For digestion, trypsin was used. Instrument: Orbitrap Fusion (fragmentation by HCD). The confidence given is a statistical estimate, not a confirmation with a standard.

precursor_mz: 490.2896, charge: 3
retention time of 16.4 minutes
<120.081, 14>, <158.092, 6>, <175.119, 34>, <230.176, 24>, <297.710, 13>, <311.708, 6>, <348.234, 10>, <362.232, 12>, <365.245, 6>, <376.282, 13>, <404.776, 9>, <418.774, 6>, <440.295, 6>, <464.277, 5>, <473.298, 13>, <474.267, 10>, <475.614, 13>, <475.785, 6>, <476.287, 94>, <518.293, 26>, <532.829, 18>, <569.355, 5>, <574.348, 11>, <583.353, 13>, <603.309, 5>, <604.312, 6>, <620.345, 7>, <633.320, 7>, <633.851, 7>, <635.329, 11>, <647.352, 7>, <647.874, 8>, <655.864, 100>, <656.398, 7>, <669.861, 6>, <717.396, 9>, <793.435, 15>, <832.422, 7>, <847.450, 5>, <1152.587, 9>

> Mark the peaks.
y1-NH3 158.092
y1 175.119
b5^2 418.774
b6^2 476.287
y4 518.293
b7^2 532.829
b8-H2O^2 574.348
b8^2 583.353
y5 633.320
b9^2 647.874

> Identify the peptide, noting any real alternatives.
[TMT6plex]-VITHRDLTER
Certainty: 99%
Runners-up: none